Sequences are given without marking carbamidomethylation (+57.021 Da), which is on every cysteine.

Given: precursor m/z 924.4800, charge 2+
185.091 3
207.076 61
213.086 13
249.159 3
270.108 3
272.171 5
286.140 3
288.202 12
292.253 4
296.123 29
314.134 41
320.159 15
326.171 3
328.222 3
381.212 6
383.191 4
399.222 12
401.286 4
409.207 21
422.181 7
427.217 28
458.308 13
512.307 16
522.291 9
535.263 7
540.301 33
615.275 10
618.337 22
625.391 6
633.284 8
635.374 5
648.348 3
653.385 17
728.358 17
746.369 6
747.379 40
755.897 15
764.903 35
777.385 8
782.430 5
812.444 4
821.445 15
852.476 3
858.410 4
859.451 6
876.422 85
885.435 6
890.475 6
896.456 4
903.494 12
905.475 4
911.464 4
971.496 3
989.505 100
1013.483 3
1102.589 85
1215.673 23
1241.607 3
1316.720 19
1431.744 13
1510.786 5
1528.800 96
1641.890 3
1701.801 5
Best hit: [Carbamyl]-YLPDTLLLEECGLLR
Estimated confidence: 0.99
Elemental formula: C82H134N20O26S
Precursor error: -2.4 ppm
Matched intensity: 83%
Backbone bonds with an ion: 13 of 14
Protein match: Catechol O-methyltransferase (COMT, P21964)
Location: 197-211
Organism: Homo sapiens
Residues whose order the peaks leave open: L14-R15
Ions assigned:
185.091 3 PD-CO internal
207.076 61 b1
213.086 13 PD internal
249.159 3 n/a
270.108 3 n/a
272.171 5 n/a
286.140 3 n/a
288.202 12 y2
292.253 4 n/a
296.123 29 PDT-H2O internal
314.134 41 PDT internal
320.159 15 b2
326.171 3 LPD internal
328.222 3 TLL internal
381.212 6 n/a
383.191 4 n/a
399.222 12 n/a
401.286 4 y3
409.207 21 n/a
422.181 7 n/a
427.217 28 LPDT internal
458.308 13 y4
512.307 16 n/a
522.291 9 n/a
535.263 7 n/a
540.301 33 PDTLL internal
615.275 10 b5-H2O
618.337 22 y5
625.391 6 n/a
633.284 8 b5
635.374 5 n/a
648.348 3 n/a
653.385 17 PDTLLL internal
728.358 17 b6-H2O
746.369 6 b6
747.379 40 y6
755.897 15 y13-H2O++
764.903 35 y13++
777.385 8 n/a
782.430 5 n/a
812.444 4 y14-H2O++
821.445 15 y14++
852.476 3 n/a
858.410 4 y7-H2O
859.451 6 b7
876.422 85 y7
885.435 6 n/a
890.475 6 n/a
896.456 4 n/a
903.494 12 n/a
905.475 4 n/a
911.464 4 n/a
971.496 3 y8-H2O
989.505 100 y8
1013.483 3 n/a
1102.589 85 y9
1215.673 23 y10
1241.607 3 n/a
1316.720 19 y11
1431.744 13 y12
1510.786 5 y13-H2O
1528.800 96 y13
1641.890 3 y14
1701.801 5 n/a

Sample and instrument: The analysed material came from Homo sapiens. Enzyme: trypsin. Peptide fragmentation: HCD.